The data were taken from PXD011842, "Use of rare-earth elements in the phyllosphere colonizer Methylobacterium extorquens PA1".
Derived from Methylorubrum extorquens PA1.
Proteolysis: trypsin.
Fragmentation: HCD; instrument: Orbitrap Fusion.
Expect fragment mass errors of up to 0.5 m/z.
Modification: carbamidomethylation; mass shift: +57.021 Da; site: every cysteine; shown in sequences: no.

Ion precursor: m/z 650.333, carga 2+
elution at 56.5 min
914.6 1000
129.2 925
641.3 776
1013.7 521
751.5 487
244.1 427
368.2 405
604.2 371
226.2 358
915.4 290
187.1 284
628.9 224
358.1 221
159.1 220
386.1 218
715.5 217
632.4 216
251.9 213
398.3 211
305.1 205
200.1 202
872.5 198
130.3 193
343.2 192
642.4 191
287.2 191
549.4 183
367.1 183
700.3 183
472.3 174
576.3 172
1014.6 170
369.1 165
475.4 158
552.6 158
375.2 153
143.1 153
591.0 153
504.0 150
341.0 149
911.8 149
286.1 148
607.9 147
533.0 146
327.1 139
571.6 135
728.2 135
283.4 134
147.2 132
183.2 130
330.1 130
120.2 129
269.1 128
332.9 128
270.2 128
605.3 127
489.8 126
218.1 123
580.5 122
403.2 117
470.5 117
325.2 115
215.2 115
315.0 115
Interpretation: [Carbamyl]-DKVYFGTLDAK
Reliability: probable, 85%
Not ruled out: something else (outside chance, 15%)
Chemical formula: C59H90N14O19; Calculated monoisotopic mass: 1298.6507 Da; Cleavages seen: 7 of 10; Observed mass: 1298.651 Da; Order taken from the database: G6-D9
Marked peaks:
120.2  imm F
129.2  y1-H2O
147.2  y1
159.1  b1
218.1  y2
269.1  b2-H2O
287.2  b2
358.1  a3
368.2  b3-H2O
386.1  b3
549.4  b4
571.6  y10++
604.2  y6
605.3  y6 13C
641.3  p-H2O++
751.5  y7
914.6  y8
915.4  y8 13C
1013.7  y9
1014.6  y9 13C